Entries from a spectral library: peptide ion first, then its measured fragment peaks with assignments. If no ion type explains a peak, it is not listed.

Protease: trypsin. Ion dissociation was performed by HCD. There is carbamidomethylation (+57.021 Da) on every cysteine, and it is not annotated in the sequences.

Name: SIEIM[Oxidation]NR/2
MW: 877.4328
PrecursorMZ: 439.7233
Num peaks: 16
173.128 100 a2
175.119 6 y1
201.123 18 b2
215.138 4 internal-IE-CO
243.134 2 internal-IE
272.135 3 y2-NH3
289.162 4 y2
330.164 3 b3
372.199 5 y3-CH4SO
436.196 8 y3
485.283 11 y4-CH4SO
532.259 1 y4-NH3
549.280 14 y4
614.323 60 y5-CH4SO
660.313 3 y5-H2O
678.320 45 y5
Certainty: confident, 99%

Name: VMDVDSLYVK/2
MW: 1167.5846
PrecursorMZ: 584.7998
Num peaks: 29
147.113 12 y1
173.128 1 internal-SL-CO
183.112 2 internal-SL-H2O
187.107 12 internal-DV-CO
201.124 2 internal-SL
203.066 2 internal-DS
203.121 100 a2
215.102 9 internal-DV
219.080 3 internal-MD-CO
231.116 18 b2
246.180 13 y2
247.074 11 internal-MD
277.156 2 internal-LY
298.140 5 internal-DSL-H2O
316.150 8 internal-DSL
330.128 3 internal-DVD
346.143 25 b3
364.187 8 internal-SLY
409.244 28 y3
415.219 2 internal-VDSL
417.161 14 internal-DVDS
479.215 8 internal-DSLY
522.329 9 y4
609.358 24 y5
724.388 35 y6
823.451 24 y7
920.476 3 y8-H2O
938.480 84 y8
1069.520 23 y9
Certainty: confident, 99%

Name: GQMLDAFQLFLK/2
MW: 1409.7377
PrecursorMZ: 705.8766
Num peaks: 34
147.113 9 y1
158.092 2 a2
169.061 27 b2-NH3
186.087 100 b2
217.137 12 internal-ML-CO
229.118 1 internal-LD
233.165 3 internal-LF-CO
242.149 3 internal-QL
245.132 4 internal-ML
260.197 11 y2
261.159 5 internal-LF
276.134 9 internal-FQ
300.101 6 b3-NH3
300.156 3 internal-LDA
317.128 23 b3
334.140 4 internal-DAF
347.171 6 internal-AFQ
360.158 7 internal-MLD
389.218 7 internal-FQL
402.219 3 a4
407.265 19 y3
430.213 1 b4
431.197 1 internal-MLDA
447.225 1 internal-LDAF
460.253 4 internal-AFQL
462.197 9 internal-DAFQ
520.350 14 y4
536.287 1 internal-FQLF
648.406 8 y5
795.476 15 y6
866.514 18 y7
981.539 41 y8
1094.623 23 y9
1225.664 20 y10
Certainty: confident, 99%

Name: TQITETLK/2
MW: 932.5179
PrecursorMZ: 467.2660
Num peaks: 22
147.112 29 y1
197.128 16 internal-IT-H2O
202.119 4 a2
212.102 5 b2-H2O
213.086 5 b2-NH3
215.138 12 internal-IT
230.113 66 b2
231.097 9 internal-TE
260.196 18 y2
314.135 11 internal-TET-H2O
326.169 9 b3-NH3
332.145 12 internal-TET
344.182 4 internal-ITE
361.243 26 y3
407.735 20 y7-H2O(2+)
427.219 19 b4-NH3
445.229 11 internal-ITET
490.287 12 y4
591.332 50 y5
686.413 9 y6-H2O
704.417 100 y6
815.452 20 y7-NH3
Certainty: confident, 99%